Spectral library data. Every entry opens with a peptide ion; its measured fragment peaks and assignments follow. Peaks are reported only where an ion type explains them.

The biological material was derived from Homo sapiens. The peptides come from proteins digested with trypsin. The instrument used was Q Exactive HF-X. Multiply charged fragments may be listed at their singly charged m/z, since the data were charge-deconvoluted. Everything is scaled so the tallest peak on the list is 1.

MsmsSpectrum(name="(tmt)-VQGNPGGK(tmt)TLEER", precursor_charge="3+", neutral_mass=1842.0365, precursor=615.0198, ms2={101.071: (0.06, "Imm-Q"), 102.055: (0.03, "Imm-E"), 112.087: (0.05, "Imm-R-17"), 158.093: (0.06, "y1-17"), 175.119: (0.45, "y1"), 230.171: (1.00, "tag ion"), 287.136: (0.03, "y2-17"), 301.244: (0.22, "a1"), 304.162: (0.37, "y2"), 329.240: (0.26, "b1"), 457.298: (0.11, "b2"), 514.321: (0.08, "b3"), 569.361: (0.03, "int(PGGK(tmt))"), 600.367: (0.08, "a4"), 628.363: (0.23, "b4"), 670.409: (0.03, "int(PGGK(tmt)T)"), 1215.692: (0.07, "y9"), 1269.776: (0.03, "a9"), 1297.766: (0.08, "b9"), 1382.853: (0.04, "a10"), 1410.852: (0.04, "b10")})
Confidence in the match: confident, 99%